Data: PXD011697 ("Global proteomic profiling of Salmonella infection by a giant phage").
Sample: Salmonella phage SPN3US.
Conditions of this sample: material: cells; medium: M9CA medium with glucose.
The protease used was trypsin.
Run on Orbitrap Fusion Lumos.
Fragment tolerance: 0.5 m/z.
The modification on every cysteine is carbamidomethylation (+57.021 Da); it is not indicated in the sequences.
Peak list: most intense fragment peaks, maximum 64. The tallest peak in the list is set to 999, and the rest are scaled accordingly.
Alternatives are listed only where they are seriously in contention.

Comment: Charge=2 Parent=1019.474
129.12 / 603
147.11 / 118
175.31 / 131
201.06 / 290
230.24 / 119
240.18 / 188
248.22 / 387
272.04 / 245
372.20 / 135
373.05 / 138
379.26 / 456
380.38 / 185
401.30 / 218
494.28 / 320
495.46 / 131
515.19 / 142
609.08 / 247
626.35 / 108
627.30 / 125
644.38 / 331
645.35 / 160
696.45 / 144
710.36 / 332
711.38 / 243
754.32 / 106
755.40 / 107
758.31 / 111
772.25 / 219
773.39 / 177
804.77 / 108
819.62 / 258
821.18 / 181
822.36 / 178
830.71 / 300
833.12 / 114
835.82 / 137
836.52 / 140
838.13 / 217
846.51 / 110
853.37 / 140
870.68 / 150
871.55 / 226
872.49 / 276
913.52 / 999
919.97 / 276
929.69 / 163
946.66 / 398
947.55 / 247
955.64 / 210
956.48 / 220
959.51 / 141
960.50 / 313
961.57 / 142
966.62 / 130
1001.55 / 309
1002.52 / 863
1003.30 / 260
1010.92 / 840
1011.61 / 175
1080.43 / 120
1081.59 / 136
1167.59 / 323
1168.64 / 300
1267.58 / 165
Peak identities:
ion	m/z
y1 +K	147.11
y2 +T	248.22
y3 +M	379.26
y4 +D	494.28
y6 +TD	710.36
y9 +NQQ	1080.43
y10 +S	1167.59
y14^2	819.62
b2 +EA	201.06
b3 +A	272.04
b4 +E	401.30
b6 +KD	644.38
b8 +KV	871.55
b15^2	830.71
b17^2 +MT	946.66
y1-H2O	129.12
y2-H2O	230.24
b6-H2O	626.35
b6-NH3	627.30
b7-NH3	755.40
precursor-H2O^2	1010.92
y4 isotope	495.46
b6 isotope	645.35
y10 isotope	1168.64
Putative IDs: {"EAAEKDKVSNQQTDDMTK": "high"}
Modified residues: none
Bond coverage: 11 of 17